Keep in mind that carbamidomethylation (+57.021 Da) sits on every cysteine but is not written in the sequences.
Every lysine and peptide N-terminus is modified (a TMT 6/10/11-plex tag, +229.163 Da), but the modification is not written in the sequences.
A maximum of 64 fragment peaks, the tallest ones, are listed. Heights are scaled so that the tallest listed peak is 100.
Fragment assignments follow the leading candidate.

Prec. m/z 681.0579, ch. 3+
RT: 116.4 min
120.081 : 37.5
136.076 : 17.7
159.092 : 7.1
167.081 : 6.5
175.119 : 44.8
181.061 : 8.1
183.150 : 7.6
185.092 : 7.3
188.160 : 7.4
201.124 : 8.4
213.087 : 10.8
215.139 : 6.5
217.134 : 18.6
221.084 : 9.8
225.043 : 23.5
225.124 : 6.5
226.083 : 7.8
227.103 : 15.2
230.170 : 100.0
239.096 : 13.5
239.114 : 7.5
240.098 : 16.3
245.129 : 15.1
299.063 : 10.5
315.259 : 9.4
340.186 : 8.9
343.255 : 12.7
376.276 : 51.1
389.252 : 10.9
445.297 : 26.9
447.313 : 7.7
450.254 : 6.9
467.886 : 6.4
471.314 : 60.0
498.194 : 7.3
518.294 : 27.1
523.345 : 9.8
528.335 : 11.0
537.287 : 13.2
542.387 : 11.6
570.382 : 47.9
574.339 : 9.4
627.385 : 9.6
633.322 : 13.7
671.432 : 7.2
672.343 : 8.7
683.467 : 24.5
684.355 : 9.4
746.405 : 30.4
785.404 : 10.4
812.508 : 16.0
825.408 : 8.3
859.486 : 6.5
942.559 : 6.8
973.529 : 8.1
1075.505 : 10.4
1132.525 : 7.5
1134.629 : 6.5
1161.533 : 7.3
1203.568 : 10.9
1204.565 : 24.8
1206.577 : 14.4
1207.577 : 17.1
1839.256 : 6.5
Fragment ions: {"y1": 175.119, "intact tag": 230.170, "a1": 315.259, "b1": 343.255, "y3": 389.252, "b2": 471.314, "y4": 518.294, "a3": 542.387, "b3": 570.382, "y5": 633.322, "b4": 683.467, "y6": 746.405, "b5": 812.508, "y7": 859.486, "y8": 973.529}
Peptide: LQVIEQQNIIDELTR (confidence 99%)
Mods: only the fixed ones
Formula: C86[13C]4H154N23[15N]O29
Calculated mass: 2040.1418 Da
Error: +4.9 ppm
Protein match: Janus kinase and microtubule interacting protein 2 (Jakmip2, D3YXK0)
Protein positions: 394-408
Organism: Mus musculus
Measured neutral mass: 2040.152 Da
Stretches of unproven order: L13-T14

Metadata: Species: Mus musculus. Sample details: material: spinal cord, Triton X-100 insoluble fraction; extract: 0.5% Triton X-100 insoluble fraction. The enzyme used for digestion was trypsin. Measured on Orbitrap Fusion Lumos.